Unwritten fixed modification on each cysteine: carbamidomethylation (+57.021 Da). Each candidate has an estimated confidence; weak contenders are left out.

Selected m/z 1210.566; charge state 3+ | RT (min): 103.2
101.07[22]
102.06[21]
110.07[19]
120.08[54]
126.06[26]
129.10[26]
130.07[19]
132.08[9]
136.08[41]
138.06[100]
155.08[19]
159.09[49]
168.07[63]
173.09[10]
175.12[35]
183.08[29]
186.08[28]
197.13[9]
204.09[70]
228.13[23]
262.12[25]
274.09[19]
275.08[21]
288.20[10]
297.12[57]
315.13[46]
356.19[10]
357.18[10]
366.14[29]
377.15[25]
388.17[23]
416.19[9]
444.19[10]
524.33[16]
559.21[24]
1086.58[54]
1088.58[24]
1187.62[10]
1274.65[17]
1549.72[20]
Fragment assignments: 175.12 [y(1)]; 288.20 [y(2)]; 524.33 [y(4)]; 1086.58 [y(9)]; 1187.62 [y(10)]; 1274.65 [y(11)]; 1549.72 [y(13)]; 315.13 [b(3)]; 183.08 [b(2)-H2O]; 297.12 [b(3)-H2O]; 444.19 [b(4)-H2O]; 559.21 [b(5)-H2O]; 102.06 [a(1)]; 173.09 [a(2)]; 155.08 [internal PG]; 228.13 [internal IN]; 262.12 [internal NF]; 275.08 [internal CN]; 356.19 [internal INQ]; 377.15 [internal NFD]; 416.19 [internal PGNF]; 101.07 [Q immonium]; 110.07 [H immonium]; 120.08 [F immonium]; 136.08 [Y immonium]; 159.09 [W immonium]
First choice: EANFDINQLYDCNWVVVN(+0.98)CSTPGNFFHVLR - 60% or EANFDINQLYDCNWVVVNCSTPGNFFHVLR isolated at M+1 - 20%
A deamidated peptide is hard to tell from a heavier isotope of the unmodified one.

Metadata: Taxonomy: Homo sapiens. Experimental condition: material: exosomes. Peptides were produced with trypsin as the protease. Which fragmentation method? HCD.